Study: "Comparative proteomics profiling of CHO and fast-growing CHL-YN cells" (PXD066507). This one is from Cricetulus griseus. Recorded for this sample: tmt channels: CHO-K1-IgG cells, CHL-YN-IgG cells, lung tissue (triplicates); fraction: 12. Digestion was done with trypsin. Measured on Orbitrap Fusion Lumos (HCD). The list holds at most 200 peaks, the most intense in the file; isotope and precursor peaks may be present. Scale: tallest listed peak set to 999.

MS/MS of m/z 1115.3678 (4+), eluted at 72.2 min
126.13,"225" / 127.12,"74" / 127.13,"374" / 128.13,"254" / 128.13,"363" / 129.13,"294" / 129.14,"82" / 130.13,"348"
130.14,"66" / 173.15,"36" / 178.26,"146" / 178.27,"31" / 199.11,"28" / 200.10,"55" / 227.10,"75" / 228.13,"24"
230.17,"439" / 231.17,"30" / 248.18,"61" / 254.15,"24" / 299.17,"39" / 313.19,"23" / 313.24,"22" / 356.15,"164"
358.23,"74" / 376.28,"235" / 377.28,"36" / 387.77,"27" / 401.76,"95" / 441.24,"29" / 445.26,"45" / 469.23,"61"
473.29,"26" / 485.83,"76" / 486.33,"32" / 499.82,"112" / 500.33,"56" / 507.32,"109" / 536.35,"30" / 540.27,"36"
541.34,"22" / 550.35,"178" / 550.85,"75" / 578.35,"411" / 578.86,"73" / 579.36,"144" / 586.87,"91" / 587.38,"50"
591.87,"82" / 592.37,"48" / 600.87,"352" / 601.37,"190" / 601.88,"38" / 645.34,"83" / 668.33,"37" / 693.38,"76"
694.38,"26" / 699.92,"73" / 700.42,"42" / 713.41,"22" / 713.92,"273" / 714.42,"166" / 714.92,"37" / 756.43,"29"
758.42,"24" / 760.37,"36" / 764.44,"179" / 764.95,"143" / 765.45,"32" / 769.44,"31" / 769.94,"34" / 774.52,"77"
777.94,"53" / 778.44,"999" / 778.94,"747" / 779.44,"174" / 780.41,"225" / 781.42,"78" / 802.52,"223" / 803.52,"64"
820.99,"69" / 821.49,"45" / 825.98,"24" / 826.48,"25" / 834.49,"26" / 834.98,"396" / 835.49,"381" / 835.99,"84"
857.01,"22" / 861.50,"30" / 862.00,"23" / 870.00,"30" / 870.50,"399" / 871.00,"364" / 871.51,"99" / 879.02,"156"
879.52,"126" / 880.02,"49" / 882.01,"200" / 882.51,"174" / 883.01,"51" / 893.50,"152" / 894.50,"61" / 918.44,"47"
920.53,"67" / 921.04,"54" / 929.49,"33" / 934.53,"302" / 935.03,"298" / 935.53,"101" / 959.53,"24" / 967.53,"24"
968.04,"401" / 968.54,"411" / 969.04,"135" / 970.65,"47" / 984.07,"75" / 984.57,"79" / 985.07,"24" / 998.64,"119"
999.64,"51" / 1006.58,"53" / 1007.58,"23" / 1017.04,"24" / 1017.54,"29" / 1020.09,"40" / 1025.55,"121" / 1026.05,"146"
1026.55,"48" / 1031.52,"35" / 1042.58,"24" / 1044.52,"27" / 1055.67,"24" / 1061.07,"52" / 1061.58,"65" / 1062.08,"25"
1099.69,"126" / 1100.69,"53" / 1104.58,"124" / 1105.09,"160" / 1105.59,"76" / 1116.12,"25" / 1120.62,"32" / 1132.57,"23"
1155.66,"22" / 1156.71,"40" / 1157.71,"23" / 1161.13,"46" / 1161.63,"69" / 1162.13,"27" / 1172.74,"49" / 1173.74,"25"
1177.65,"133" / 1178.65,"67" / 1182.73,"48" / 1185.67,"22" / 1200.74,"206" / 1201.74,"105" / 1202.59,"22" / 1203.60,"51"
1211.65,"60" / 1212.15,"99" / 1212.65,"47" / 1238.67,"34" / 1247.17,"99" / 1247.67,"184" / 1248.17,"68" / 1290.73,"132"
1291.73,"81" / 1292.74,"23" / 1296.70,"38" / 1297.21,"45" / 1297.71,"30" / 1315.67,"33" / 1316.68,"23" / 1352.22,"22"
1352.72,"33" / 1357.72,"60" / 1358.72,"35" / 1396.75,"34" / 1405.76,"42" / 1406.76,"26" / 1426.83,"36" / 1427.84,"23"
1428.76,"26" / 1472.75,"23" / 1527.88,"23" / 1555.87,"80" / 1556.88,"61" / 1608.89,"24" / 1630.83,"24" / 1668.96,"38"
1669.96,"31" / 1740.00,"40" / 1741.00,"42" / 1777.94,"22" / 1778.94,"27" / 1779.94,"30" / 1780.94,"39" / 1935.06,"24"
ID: [TMT6plex]-QSK[TMT6plex]PVTTPEEIAQVATISANGDK[TMT6plex]DIGNIISDAMK[TMT6plex] [confident]
Formula: C182[13C]16H333N45[15N]4O63S
Precursor error: -1.7 ppm
Share of listed intensity explained: 76%
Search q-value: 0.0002
Neutral mass: 4457.442 Da
Order not fixed by the main ion series: P4-V5, P8-E9, A15-N20, G21-D22
Matched peaks: 376.28 = y1, 507.32 = y2, 578.35 = y3, 693.38 = y4, 780.41 = y5, 893.50 = y6, 1006.58 = y7, 1120.62 = y8, 1177.65 = y9, 1290.73 = y10, 1405.76 = y11, 882.01 = y12++, 1935.06 = y14, 968.04 = y14++, 358.23 = b1, 445.26 = b2, 802.52 = b3, 401.76 = b3++, 998.64 = b5, 499.82 = b5++, 1099.69 = b6, 550.35 = b6++, 1200.74 = b7, 600.87 = b7++, 1426.83 = b9, 713.92 = b9++, 1555.87 = b10, 778.44 = b10++, 1668.96 = b11, 834.98 = b11++, 1740.00 = b12, 870.50 = b12++, 934.53 = b13++, 984.07 = b14++, 959.53 = y14-NH3++, 541.34 = b6-H2O++, 1182.73 = b7-H2O, 591.87 = b7-H2O++, 769.44 = b10-H2O++, 769.94 = b10-NH3++, 825.98 = b11-H2O++, 861.50 = b12-H2O++, 774.52 = a3, 970.65 = a5, 1172.74 = a7, 1527.88 = a10, 199.11 = internal TP, 200.10 = internal AQ, 227.10 = internal PE, 228.13 = internal QV, 299.17 = internal AQV, 313.19 = internal IAQ, 356.15 = internal PEE, 469.23 = internal PEEI, 473.29 = internal DK[TMT6plex], 540.27 = internal PEEIA, 645.34 = internal GDK[TMT6plex]D, 668.33 = internal PEEIAQ, 230.17 = tag ion, 126.13 = reporter, 127.12 = reporter, 127.13 = reporter, 128.13 = reporter, 128.13 = reporter, 129.13 = reporter, 129.14 = reporter, 130.13 = reporter, 130.14 = reporter, 231.17 = tag ion 13C, 377.28 = y1 13C, 500.33 = b5++ 13C, 550.85 = b6++ 13C, 579.36 = y3 13C, 592.37 = b7-H2O++ 13C, 601.37 = b7++ 13C, 601.88 = b7++ 13C2, 694.38 = y4 13C, 714.42 = b9++ 13C, 714.92 = b9++ 13C2, 778.94 = b10++ 13C, 779.44 = b10++ 13C2, 781.42 = y5 13C, 803.52 = b3 13C, 826.48 = b11-H2O++ 13C, 835.49 = b11++ 13C, 835.99 = b11++ 13C2, 862.00 = b12-H2O++ 13C, 871.00 = b12++ 13C, 871.51 = b12++ 13C2, 882.51 = y12++ 13C, 883.01 = y12++ 13C2, 894.50 = y6 13C, 935.03 = b13++ 13C, 935.53 = b13++ 13C2, 968.54 = y14++ 13C, 969.04 = y14++ 13C2, 984.57 = b14++ 13C, 985.07 = b14++ 13C2, 999.64 = b5 13C, 1007.58 = y7 13C, 1100.69 = b6 13C, 1173.74 = a7 13C, 1178.65 = y9 13C, 1201.74 = b7 13C, 1291.73 = y10 13C, 1292.74 = y10 13C2, 1406.76 = y11 13C, 1427.84 = b9 13C, 1556.88 = b10 13C, 1669.96 = b11 13C, 1741.00 = b12 13C